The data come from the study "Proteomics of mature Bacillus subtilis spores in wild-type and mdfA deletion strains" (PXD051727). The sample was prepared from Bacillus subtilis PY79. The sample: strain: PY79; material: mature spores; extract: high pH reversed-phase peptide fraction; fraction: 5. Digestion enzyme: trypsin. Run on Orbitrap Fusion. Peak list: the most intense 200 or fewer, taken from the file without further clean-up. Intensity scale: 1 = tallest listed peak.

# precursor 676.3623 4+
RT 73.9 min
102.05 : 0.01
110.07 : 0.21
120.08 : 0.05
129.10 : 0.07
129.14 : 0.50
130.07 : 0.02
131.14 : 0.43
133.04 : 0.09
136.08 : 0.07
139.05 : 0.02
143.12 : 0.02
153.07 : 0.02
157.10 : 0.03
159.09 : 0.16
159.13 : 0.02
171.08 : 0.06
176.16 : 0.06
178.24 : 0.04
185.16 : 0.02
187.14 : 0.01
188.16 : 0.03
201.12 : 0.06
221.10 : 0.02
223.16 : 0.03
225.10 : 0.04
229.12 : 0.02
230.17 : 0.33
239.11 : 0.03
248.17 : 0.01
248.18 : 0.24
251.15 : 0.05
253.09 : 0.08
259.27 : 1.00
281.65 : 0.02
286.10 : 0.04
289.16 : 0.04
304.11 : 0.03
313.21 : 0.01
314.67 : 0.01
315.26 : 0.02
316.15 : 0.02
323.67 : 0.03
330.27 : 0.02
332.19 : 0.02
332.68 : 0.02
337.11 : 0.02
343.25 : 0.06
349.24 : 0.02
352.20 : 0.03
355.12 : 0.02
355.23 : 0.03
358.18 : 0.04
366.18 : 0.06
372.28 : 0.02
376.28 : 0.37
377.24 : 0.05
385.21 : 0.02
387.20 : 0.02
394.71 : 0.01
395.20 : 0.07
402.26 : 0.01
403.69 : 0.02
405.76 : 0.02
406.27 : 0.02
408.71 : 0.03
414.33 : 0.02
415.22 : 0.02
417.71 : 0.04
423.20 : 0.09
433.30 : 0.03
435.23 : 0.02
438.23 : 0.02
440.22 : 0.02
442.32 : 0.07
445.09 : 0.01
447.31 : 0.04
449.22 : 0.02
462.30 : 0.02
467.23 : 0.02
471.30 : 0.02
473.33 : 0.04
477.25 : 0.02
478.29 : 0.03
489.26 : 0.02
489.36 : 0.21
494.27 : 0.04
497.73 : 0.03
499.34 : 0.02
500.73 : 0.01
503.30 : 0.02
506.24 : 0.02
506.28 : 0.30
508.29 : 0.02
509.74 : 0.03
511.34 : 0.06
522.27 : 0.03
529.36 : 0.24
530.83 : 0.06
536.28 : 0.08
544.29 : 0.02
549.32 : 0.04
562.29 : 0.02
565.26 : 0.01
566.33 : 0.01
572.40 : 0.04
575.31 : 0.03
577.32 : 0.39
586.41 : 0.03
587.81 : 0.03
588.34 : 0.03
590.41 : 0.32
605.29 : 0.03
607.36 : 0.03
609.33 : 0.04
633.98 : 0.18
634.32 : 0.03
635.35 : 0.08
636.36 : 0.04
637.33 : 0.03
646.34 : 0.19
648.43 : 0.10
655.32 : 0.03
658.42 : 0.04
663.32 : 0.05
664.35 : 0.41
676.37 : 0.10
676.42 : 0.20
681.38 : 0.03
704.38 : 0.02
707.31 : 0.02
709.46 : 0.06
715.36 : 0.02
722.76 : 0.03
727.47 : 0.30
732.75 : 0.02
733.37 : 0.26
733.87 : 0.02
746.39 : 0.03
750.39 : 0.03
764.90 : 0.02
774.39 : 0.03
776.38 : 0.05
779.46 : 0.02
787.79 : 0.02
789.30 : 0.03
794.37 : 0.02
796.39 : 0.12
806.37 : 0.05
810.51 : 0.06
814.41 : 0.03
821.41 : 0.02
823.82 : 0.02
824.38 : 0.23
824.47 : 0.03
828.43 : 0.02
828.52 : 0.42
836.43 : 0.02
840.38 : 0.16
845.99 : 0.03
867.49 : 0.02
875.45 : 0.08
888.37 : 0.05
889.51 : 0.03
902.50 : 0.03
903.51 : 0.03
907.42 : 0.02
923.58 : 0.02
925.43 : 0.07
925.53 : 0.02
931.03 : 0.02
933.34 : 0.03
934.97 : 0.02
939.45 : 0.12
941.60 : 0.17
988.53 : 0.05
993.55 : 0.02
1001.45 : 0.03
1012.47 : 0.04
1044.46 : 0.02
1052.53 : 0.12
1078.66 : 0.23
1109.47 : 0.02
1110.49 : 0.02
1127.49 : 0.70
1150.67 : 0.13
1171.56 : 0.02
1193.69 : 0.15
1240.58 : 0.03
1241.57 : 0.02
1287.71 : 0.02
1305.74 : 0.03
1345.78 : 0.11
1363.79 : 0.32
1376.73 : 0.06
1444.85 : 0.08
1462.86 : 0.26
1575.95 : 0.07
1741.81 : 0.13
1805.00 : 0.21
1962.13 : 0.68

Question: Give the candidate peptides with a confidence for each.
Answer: [+229.1629]-FEASC[+57.0215]TSDIVGIDHLTHTLK[+229.1629]
How sure: very high

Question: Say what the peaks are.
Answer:
y1 376.28
y2 489.36
y3 590.41
y4 727.47
y5 828.52
y6 941.60
y6^2+ 471.30
y7 1078.66
y8 1193.69
y10 1363.79
y11 1462.86
y12 1575.95
y13^2+ 845.99
y14^2+ 889.51
b1 377.24
b2 506.28
b3 577.32
b4 664.35
b5 824.38
b6 925.43
b7 1012.47
b8 1127.49
b9 1240.58
y3-H2O 572.40
y4-H2O 709.46
y4-H2O^2+ 355.23
y5-H2O 810.51
y5-H2O^2+ 405.76
y6-H2O 923.58
y6-H2O^2+ 462.30
y7-H2O^2+ 530.83
y8-H2O^2+ 588.34
y10-H2O 1345.78
y11-H2O 1444.85
y15-H2O^2+ 931.03
b4-H2O 646.34
b5-H2O 806.37
b6-H2O 907.42
b8-H2O 1109.47
a1 349.24
a2 478.29
a3 549.32
a4 636.36
a5 796.39
int(VG-CO) 129.10
int(VG) 157.10
int(DI-CO) 201.12
int(TH-H2O) 221.10
int(HL-CO) 223.16
int(DH-CO) 225.10
int(DI) 229.12
int(TH) 239.11
int(HL) 251.15
int(DH) 253.09
int(TSD-H2O) 286.10
int(TSD) 304.11
int(SDI) 316.15
int(HLT) 352.20
int(IDH) 366.18
int(DIVG) 385.21
int(GIDH) 423.20
int(DHLT) 467.23
int(HLTH) 489.26
E immonium 102.05
H immonium 110.07
F immonium 120.08
C(cam) immonium 133.04
intact tag 230.17
tag reporter 129.14
tag reporter 131.14

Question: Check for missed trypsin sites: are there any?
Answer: No, none.

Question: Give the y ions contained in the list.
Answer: y1, y2, y3, y4, y5, y6, y7, y8, y10, y11, y12, y13 and y14.

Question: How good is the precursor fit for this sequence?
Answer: The deviation from the calculated m/z of 676.3611 is +1.8 ppm.

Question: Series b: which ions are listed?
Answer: b1, b2, b3, b4, b5, b6, b7, b8 and b9.